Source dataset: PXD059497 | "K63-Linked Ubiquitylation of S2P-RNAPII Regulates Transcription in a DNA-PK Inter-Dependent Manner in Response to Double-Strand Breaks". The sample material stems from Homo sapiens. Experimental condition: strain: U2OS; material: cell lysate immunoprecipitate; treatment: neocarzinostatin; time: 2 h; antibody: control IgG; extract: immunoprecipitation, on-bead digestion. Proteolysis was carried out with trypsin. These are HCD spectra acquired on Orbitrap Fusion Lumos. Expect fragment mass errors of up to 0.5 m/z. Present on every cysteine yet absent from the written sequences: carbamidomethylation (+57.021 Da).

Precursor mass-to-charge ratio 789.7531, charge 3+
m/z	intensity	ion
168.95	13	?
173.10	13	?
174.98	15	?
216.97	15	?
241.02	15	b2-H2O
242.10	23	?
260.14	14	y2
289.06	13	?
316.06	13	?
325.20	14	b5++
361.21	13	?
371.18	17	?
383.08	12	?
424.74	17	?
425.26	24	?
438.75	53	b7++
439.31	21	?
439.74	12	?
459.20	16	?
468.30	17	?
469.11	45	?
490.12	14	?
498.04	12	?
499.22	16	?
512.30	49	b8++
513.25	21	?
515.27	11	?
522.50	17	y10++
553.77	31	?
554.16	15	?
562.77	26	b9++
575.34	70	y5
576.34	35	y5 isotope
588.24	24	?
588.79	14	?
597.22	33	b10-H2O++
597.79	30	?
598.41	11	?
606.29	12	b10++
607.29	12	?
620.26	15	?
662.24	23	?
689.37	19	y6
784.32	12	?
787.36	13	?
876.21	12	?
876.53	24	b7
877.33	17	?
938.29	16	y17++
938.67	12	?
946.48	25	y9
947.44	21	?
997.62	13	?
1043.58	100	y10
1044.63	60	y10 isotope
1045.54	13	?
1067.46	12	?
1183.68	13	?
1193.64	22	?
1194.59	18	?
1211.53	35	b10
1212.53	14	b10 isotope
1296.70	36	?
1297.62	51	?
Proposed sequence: (ac)-SEPHRVQFTSLPGSLNPAFLK - 99%
PTMs: acetylation on the N-terminus | Monoisotopic mass: 2366.2383 Da | Share of listed intensity explained: 44% | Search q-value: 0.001 | Protein: Ubinuclein-1 (UBN1, Q9NPG3) | Protein positions: 2-22 | Stretches of unproven order: S1-H4, V6-Q7, G13-L15, P17-F19, L20-K21